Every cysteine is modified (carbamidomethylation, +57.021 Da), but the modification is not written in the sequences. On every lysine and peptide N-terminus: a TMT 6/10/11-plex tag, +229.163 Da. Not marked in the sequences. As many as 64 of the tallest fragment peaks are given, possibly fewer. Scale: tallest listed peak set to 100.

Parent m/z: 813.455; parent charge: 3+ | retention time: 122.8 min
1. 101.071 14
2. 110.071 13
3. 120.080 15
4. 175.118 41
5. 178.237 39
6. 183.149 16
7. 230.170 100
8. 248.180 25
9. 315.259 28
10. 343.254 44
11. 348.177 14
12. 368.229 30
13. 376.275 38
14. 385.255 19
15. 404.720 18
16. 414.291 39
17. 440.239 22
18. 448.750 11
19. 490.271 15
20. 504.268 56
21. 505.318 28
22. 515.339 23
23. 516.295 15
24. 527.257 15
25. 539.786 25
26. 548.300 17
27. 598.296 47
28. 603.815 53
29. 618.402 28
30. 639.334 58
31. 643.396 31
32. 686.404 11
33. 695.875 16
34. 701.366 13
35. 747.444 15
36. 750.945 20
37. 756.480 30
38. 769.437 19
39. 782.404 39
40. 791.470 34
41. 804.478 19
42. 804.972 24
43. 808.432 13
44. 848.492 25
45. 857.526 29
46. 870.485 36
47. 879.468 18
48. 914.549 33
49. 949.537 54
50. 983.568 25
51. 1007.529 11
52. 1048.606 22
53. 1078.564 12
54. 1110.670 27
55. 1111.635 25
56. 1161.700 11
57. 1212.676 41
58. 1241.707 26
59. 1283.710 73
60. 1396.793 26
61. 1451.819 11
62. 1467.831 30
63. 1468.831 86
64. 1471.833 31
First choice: CHAPLAQAQALVTTELEK - 99%
Formula: C101[13C]8H182N26[15N]2O32S | Bond coverage: 16 of 17 | Protein match: Protein FAM136A (FAM136A, A0ABI7X973) | Precursor neutral mass: 2437.343 Da
Assignments: immonium Q (101.071) | immonium H (110.071) | intact tag (230.170) | b4^2 (348.177) | y1 (376.275) | b5^2 (404.720) | b6^2 (440.239) | b7^2 (504.268) | y2 (505.318) | y7-NH3^2 (516.295) | b2 (527.257) | b8^2 (539.786) | b3 (598.296) | b9^2 (603.815) | y3 (618.402) | b10^2 (639.334) | b11^2 (695.875) | y4 (747.444) | b5 (808.432) | y5 (848.492) | b6 (879.468) | y6 (949.537) | b7 (1007.529) | y7 (1048.606) | b8 (1078.564) | y8 (1161.700)
Probable second peptide in the scan: LATQLTGPVMPIR (2+, m/z 813.48): y1 (175.118) | y3 (385.255) | b2 (414.291) | b3 (515.339) | b4 (643.396) | b5 (756.480) | y7 (769.437) | b6 (857.526) | y8 (870.485) | b7 (914.549) | y9 (983.568) | b9 (1110.670) | y10 (1111.635) | y11 (1212.676) | b10 (1241.707) | y12 (1283.710)

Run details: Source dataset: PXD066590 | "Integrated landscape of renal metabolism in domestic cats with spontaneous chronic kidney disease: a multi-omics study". Sample from Felis catus. Sample details: material: kidney cortex. Proteins were cut into peptides with trypsin. Source instrument: Orbitrap Fusion Lumos.